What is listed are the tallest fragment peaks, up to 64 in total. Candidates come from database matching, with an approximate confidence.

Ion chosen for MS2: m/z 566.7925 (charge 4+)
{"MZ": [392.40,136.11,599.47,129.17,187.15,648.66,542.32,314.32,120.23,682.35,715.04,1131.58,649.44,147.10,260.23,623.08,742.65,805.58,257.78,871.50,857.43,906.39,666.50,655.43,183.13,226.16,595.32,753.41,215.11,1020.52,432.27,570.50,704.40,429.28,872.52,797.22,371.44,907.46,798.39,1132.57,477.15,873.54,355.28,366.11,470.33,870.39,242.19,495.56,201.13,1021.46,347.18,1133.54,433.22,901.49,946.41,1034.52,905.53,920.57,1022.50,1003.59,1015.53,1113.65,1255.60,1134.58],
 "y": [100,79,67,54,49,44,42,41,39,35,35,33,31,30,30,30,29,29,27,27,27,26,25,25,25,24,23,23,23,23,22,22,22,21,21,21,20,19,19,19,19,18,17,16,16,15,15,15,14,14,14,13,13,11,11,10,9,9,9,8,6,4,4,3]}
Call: YAHGLISDYIPKELSDDLSK (confidence 0.98)
PTMs: none
Chemical formula: C102H158N24O34
Theoretical neutral mass: 2263.1372 Da
Precursor error: +1.6 ppm
Matched intensity: 35%
Bond coverage: 11 of 19
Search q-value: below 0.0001
Protein match: Ribonuclease H2 subunit B (Rnaseh2b, Q80ZV0)
Location: 208-227
Species: Mus musculus
Residues the ladder does not order: Y1-A2, H3-G4, S7-D8, E13-D17, L18-S19
Peak identities: immonium Y (136.11), y_1-18 (129.17), b_5 (542.32), y_10 (1131.58), y_1 (147.10), y_11^2+ (623.08), y_14^2+ (805.58), b_8 (857.43), y_8 (906.39), b_6 (655.43), b_4^2+ (215.11), b_9 (1020.52), y_12^2+ (704.40), b_4 or b_8^2+ (429.28), y_8 13C (907.46), y_10 13C (1132.57), b_9 13C (1021.46), y_3 (347.18), y_9 (1034.52), y_18^2+ (1015.53), y_10-18 (1113.65)

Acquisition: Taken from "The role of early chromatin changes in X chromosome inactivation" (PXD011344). Sample species: Mus musculus. Experimental condition: strain: TX1072 female embryonic stem cell line or derived clone; material: embryonic stem cell nuclear extract; extract: anti-FLAG immunoprecipitation, on-bead digest. Protein digestion was performed with trypsin. Data were collected with HCD fragmentation on Orbitrap Fusion. MS2 resolution: low (0.5 m/z tolerance).